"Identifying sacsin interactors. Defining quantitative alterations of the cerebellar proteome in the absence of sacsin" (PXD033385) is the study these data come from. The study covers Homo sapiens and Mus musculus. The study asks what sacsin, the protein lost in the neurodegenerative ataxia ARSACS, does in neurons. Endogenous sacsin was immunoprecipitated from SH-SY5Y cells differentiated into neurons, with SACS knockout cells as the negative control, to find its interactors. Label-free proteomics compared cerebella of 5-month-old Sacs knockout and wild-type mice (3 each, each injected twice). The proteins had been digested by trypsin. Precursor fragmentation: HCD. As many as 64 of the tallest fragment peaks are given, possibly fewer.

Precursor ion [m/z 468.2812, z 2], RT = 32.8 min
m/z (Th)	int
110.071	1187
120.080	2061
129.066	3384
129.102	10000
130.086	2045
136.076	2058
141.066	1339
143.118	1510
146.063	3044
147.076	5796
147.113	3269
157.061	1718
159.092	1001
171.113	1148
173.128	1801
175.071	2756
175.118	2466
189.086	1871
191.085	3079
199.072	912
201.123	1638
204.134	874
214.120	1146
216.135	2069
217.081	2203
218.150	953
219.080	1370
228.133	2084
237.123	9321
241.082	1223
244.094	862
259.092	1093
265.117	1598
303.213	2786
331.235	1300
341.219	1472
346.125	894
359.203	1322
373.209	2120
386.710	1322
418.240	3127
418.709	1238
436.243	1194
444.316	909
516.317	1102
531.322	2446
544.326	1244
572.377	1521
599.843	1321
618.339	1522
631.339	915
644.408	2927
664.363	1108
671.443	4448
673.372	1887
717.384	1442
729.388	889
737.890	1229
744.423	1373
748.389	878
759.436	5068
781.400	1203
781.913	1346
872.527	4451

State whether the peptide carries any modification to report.
None to report.

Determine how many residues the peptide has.
Residue count: 8.

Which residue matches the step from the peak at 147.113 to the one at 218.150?
Gap of 71.037 observed, consistent with residue mass 71.037 for alanine (A).

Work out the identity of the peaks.
129.102: y1-18; 237.123: a2; 671.443: y6; 147.113: y1; 136.076: immonium Y; 130.086: y1-17; 201.123: y2-17; 265.117: b2; 572.377: y5; 341.219: VQI internal; 331.235: y3; 218.150: y2; 444.316: y4

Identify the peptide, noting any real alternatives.
TYVQIIAK
Conf.: 0.99

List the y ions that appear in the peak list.
y1, y2, y3, y4, y5 and y6.

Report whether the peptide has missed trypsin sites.
Zero missed sites.

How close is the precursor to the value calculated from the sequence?
Calculated m/z: 468.2817; error: -1.0 ppm.